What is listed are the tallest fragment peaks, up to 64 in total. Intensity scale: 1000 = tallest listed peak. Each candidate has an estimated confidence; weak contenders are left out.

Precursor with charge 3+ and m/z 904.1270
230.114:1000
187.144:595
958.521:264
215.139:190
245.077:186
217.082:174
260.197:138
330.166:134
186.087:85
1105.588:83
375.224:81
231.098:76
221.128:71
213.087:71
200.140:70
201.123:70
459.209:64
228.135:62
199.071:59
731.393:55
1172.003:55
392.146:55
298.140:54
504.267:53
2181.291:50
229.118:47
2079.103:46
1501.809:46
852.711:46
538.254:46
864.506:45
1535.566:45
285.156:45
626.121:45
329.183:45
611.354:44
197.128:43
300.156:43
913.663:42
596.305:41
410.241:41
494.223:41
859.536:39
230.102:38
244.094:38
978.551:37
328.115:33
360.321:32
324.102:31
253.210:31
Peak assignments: y2 = 260.197 | y3 = 375.224 | y4 = 504.267 | y6 = 731.393 | y9 = 958.521 | y10 = 1105.588 | b2 = 215.139 | b3 = 330.166 | b4 = 459.209 | b2-H2O = 197.128 | a2 = 187.144 | GGI internal = 228.135 | VAN internal = 285.156 | IAD internal = 300.156 | DEF internal = 392.146
Sequence: TIDEFVDTVANIADTFGGINLEDIK [90%]
Elemental formula: C120H188N28O43; Theoretical neutral mass: 2709.3385 Da; Mass error: +7.6 ppm; Cleavages seen: 9 of 24; Measured neutral mass: 2709.359 Da

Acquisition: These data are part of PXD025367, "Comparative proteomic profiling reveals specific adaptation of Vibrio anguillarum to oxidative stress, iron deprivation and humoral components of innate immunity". Organism of origin: Vibrio anguillarum. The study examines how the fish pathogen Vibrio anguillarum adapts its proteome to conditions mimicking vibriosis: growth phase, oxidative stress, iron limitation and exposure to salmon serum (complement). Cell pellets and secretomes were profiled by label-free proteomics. The proteins underwent trypsin digestion. Mass spectrometer: Q Exactive. Fragmentation method: HCD.